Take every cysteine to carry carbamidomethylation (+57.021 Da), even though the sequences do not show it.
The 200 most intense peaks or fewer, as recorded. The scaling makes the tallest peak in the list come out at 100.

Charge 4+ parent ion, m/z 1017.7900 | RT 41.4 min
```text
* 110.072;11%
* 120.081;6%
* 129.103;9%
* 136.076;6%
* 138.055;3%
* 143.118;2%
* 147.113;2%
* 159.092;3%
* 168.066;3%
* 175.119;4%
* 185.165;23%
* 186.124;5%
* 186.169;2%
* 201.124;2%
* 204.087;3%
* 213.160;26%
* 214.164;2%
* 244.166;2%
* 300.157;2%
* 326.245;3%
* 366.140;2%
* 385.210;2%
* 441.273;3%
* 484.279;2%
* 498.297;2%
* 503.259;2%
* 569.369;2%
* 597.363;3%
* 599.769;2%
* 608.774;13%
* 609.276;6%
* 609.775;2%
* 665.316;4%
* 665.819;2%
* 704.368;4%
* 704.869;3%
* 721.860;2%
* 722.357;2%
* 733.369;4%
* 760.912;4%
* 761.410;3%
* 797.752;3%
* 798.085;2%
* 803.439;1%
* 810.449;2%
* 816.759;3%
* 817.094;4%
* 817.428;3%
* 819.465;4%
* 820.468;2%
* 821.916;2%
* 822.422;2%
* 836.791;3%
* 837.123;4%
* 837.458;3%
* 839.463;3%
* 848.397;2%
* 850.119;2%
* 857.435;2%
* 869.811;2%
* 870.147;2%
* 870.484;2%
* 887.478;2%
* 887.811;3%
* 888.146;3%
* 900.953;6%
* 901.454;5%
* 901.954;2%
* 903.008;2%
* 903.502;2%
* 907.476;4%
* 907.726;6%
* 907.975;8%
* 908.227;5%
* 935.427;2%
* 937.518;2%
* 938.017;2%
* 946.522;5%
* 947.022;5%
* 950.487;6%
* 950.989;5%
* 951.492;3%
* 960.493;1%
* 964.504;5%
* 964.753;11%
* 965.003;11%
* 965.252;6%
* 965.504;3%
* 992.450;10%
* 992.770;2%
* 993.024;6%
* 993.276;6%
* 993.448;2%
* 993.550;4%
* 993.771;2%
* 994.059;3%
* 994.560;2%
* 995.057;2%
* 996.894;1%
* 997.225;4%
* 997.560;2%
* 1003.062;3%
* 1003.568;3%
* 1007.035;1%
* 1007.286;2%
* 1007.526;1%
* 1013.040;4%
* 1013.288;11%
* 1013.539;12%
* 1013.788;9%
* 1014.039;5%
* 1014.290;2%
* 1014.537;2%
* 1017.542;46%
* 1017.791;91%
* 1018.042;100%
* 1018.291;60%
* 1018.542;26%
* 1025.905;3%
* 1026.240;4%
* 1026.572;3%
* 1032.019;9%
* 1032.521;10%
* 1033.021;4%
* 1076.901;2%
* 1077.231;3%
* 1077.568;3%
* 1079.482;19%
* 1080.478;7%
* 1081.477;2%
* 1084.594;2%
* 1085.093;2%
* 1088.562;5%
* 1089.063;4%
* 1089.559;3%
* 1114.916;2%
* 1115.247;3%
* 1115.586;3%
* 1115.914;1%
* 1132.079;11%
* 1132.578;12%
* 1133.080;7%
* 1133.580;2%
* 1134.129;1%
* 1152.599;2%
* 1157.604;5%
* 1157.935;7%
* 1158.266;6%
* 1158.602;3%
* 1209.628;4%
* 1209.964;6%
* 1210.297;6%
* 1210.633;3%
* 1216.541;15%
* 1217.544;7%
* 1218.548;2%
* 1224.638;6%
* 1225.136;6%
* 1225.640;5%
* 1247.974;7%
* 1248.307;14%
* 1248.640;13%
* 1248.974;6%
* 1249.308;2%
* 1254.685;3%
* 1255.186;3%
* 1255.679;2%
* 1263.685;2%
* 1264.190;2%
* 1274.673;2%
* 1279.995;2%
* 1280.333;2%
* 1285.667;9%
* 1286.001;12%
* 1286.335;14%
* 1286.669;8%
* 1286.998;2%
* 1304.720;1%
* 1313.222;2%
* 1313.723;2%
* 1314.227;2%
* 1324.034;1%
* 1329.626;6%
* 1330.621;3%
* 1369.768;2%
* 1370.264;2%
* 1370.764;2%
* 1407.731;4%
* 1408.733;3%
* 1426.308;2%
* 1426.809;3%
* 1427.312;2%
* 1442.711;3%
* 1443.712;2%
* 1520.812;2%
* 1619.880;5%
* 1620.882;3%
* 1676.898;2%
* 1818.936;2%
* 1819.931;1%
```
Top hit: VLLDGVQNPRAEDLVGKSLYVSATVILHSGSDMVQAER selected as M+1 (90%)
Modified residues: none | Molecular formula: C176H292N50O58S | Intensity explained: 87% | Bond coverage: 30 of 37 | Protein's organism: Homo sapiens | Measured neutral mass: 4067.131 Da (M+1 peak) | Order not fixed by the main ion series: P9-D13, M33-V34, Q35-E37
Marked peaks: 110.072 is imm H, 136.076 is imm Y, 175.119 is y1, 185.165 is a2, 186.124 is int. GK, 186.169 is a2 isotope, 201.124 is int. SL, 213.160 is b2, 214.164 is b2 isotope, 326.245 is b3, 385.210 is int. LDGV, 441.273 is b4, 498.297 is b5, 503.259 is y4, 569.369 is a6, 597.363 is b6, 599.769 is y11-H2O 2+, 608.774 is y11 2+, 609.276 is y11 2+ isotope, 609.775 is y11 2+ 2nd isotope, 665.316 is y12 2+, 665.819 is y12 2+ isotope, 704.368 is b13 2+, 704.869 is b13 2+ isotope, 721.860 is y13 2+, 722.357 is y13 2+ isotope, 733.369 is y6, 760.912 is b14 2+, 761.410 is b14 2+ isotope, 797.752 is y22 3+, 798.085 is y22 3+ isotope, 810.449 is b15 2+, 816.759 is y23 3+, 817.094 is y23 3+ isotope, 817.428 is y23 3+ 2nd isotope, 821.916 is y15 2+, 822.422 is y15 2+ isotope, 839.463 is b8, 848.397 is y7, 857.435 is y16 2+, 887.478 is y25 3+, 887.811 is y25 3+ isotope, 888.146 is y25 3+ 2nd isotope, 900.953 is y17 2+, 901.454 is y17 2+ isotope, 901.954 is y17 2+ 2nd isotope, 903.008 is b17 2+, 903.502 is b17 2+ isotope, 935.427 is y8, 937.518 is b18-H2O 2+, 938.017 is b18-H2O 2+ isotope, 946.522 is b18 2+, 947.022 is b18 2+ isotope, 950.487 is y18 2+, 950.989 is y18 2+ isotope, 951.492 is y18 2+ 2nd isotope, 964.504 is y36 4+, 964.753 is y36 4+ isotope, 965.003 is y36 4+ 2nd isotope, 965.252 is y36 4+ 3rd isotope, 992.450 is y9, 992.770 is y37 4+, 993.024 is y37 4+ isotope, 993.276 is y37 4+ 2nd isotope, 996.894 is b28 3+, 997.225 is b28 3+ isotope, 997.560 is b28 3+ 2nd isotope, 1003.062 is b19 2+, 1003.568 is b19 2+ isotope, 1013.040 is precursor-H2O 4+, 1013.288 is precursor-NH3 4+, 1013.539 is precursor-NH3 4+ isotope, 1013.788 is precursor-NH3 4+ 2nd isotope, 1014.039 is precursor-NH3 4+ 3rd isotope, 1017.542 is precursor 4+, 1017.791 is precursor 4+ isotope, 1018.042 is precursor 4+ 2nd isotope, 1018.291 is precursor 4+ 3rd isotope, 1025.905 is b29 3+, 1026.240 is b29 3+ isotope, 1026.572 is b29 3+ 2nd isotope, 1032.019 is y19 2+, 1032.521 is y19 2+ isotope, 1033.021 is y19 2+ 2nd isotope, 1076.901 is y30 3+, 1077.231 is y30 3+ isotope, 1077.568 is y30 3+ 2nd isotope, 1079.482 is y10, 1080.478 is y10 isotope, 1081.477 is y10 2nd isotope, 1084.594 is b20 2+, 1085.093 is b20 2+ isotope, 1088.562 is y20 2+, 1089.063 is y20 2+ isotope, 1089.559 is y20 2+ 2nd isotope, 1114.916 is y31 3+, 1115.247 is y31 3+ isotope, 1115.586 is y31 3+ 2nd isotope, 1115.914 is y31 3+ 3rd isotope, 1132.079 is y21 2+, 1132.578 is y21 2+ isotope, 1133.080 is y21 2+ 2nd isotope, 1133.580 is y21 2+ 3rd isotope, 1134.129 is b21 2+, 1157.604 is y32 3+, 1157.935 is y32 3+ isotope, 1158.266 is y32 3+ 2nd isotope, 1158.602 is y32 3+ 3rd isotope, 1209.628 is y34 3+, 1209.964 is y34 3+ isotope, 1210.297 is y34 3+ 2nd isotope, 1210.633 is y34 3+ 3rd isotope, 1216.541 is y11, 1217.544 is y11 isotope, 1218.548 is y11 2nd isotope, 1224.638 is y23 2+, 1225.136 is y23 2+ isotope, 1225.640 is y23 2+ 2nd isotope, 1247.974 is y35 3+, 1248.307 is y35 3+ isotope, 1248.640 is y35 3+ 2nd isotope, 1248.974 is y35 3+ 3rd isotope, 1254.685 is b24-H2O 2+, 1255.186 is b24-H2O 2+ isotope, 1255.679 is b24-H2O 2+ 2nd isotope, 1263.685 is b24 2+, 1264.190 is b24 2+ isotope, 1285.667 is y36 3+, 1286.001 is y36 3+ isotope, 1286.335 is y36 3+ 2nd isotope, 1286.669 is y36 3+ 3rd isotope, 1304.720 is b25-NH3 2+, 1313.222 is b25 2+, 1313.723 is b25 2+ isotope, 1314.227 is b25 2+ 2nd isotope, 1329.626 is y12, 1330.621 is y12 isotope, 1369.768 is b26 2+, 1370.264 is b26 2+ isotope, 1370.764 is b26 2+ 2nd isotope, 1407.731 is b13, 1408.733 is b13 isotope, 1426.308 is b27 2+, 1426.809 is b27 2+ isotope, 1427.312 is b27 2+ 2nd isotope, 1442.711 is y13, 1443.712 is y13 isotope, 1520.812 is b14, 1619.880 is b15, 1620.882 is b15 isotope, 1676.898 is b16

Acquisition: Organism of origin: Homo sapiens. Proteolytic enzyme: trypsin. For these spectra the fragmentation method was HCD.